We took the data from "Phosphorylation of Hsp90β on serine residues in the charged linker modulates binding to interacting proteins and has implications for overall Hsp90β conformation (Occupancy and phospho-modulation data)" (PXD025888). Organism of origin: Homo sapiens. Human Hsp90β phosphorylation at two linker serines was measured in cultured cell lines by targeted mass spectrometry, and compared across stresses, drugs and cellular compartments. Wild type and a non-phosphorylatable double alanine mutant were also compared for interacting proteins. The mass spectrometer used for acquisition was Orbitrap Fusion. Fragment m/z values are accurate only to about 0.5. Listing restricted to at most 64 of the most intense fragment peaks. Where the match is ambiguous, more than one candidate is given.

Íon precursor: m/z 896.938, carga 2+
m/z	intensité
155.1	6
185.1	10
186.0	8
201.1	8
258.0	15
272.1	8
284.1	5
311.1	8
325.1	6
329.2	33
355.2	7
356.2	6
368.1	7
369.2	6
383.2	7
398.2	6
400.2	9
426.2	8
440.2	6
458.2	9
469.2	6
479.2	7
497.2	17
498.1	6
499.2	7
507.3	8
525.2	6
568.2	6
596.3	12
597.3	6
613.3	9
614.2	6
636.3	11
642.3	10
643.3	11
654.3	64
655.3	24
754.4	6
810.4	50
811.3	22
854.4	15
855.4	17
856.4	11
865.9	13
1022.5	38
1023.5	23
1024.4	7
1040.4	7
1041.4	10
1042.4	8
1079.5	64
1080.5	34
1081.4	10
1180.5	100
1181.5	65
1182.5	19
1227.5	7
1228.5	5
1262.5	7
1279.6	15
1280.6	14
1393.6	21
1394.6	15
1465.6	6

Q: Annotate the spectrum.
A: 185.1 is y(1); 258.0 is b(3); 272.1 is y(2); 311.1 is b(4)-H2O or y(3)-H2O; 329.2 is y(3) or b(4); 400.2 is b(5); 440.2 is y(4)-H2O; 458.2 is y(4); 497.2 is b(6)-NH3; 498.1 is b(6)-NH3 M+1; 596.3 is b(7)-NH3; 613.3 is b(7); 636.3 is y(6)-H2O; 654.3 is y(6); 655.3 is y(6) M+1; 754.4 is b(9)-NH3; 810.4 is y(8); 811.3 is y(8) M+1; 1022.5 is y(10); 1023.5 is y(10) M+1; 1040.4 is b(12); 1079.5 is y(11); 1080.5 is y(11) M+1; 1180.5 is y(12); 1181.5 is y(12) M+1; 1262.5 is y(13)-NH3; 1279.6 is y(13); 1280.6 is y(13) M+1; 1393.6 is y(14); 1394.6 is y(14) M+1

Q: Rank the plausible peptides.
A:
1. GAEAANVTGPDGVPVEGSR[Label:13C(6)15N(4)] - 0.99

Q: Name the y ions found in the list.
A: y1, y2, y4, y6, y8, y10, y11, y12, y13 and y14.

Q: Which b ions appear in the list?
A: b3, b5, b7 and b12.